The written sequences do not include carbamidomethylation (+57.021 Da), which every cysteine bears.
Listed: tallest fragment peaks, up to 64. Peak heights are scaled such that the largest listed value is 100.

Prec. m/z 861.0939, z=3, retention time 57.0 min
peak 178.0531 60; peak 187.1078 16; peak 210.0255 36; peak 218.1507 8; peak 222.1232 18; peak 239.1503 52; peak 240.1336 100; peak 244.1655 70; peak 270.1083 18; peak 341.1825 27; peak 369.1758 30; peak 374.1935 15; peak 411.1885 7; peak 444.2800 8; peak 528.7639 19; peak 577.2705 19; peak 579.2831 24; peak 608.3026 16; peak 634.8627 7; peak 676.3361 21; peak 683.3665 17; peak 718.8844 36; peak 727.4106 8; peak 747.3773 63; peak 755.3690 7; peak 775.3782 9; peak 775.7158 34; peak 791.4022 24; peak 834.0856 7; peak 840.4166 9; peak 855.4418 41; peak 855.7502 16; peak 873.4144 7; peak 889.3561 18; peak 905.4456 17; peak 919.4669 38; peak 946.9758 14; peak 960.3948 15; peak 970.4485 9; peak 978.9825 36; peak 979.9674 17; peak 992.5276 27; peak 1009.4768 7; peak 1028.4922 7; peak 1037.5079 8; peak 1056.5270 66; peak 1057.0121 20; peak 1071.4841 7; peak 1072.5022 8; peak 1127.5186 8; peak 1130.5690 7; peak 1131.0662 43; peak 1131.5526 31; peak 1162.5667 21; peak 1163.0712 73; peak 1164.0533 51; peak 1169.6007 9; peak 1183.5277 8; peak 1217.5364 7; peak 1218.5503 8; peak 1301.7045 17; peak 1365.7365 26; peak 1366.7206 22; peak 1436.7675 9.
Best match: QKPDGVFQ[+0.9840]EDAPVIHQEM[+15.9949]IGGLR [95%]
Theoretical neutral mass: 2580.2642 Da; Error: -1.7 ppm; Intensity explained: 50%; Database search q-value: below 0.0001
Peaks accounted for:
791.40 → y7
919.47 → y8
1056.53 → y9
528.76 → y9²⁺
1169.60 → y10
1365.74 → y12
683.37 → y12²⁺
1436.77 → y13
718.88 → y13²⁺
905.45 → y16²⁺
978.98 → y17²⁺
1028.49 → y18²⁺
1057.01 → y19²⁺
1163.07 → y21²⁺
727.41 → y7-CH4SO
992.53 → y9-CH4SO
946.98 → y17-CH4SO²⁺
970.45 → y17-NH3²⁺
1131.07 → y21-CH4SO²⁺
239.15 → b2-H2O
240.13 → b2-NH3
608.30 → b6-NH3
755.37 → b7-NH3
1127.52 → b10-H2O
270.11 → int PDG
341.18 → int KPD
369.18 → int PDGV

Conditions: Taxon: Homo sapiens. Conditions of this sample: material: depleted plasma; treatment: adalimumab; clinical group: axial spondyloarthritis, responder. Peptides were produced with trypsin as the protease. The instrument used was Q Exactive HF.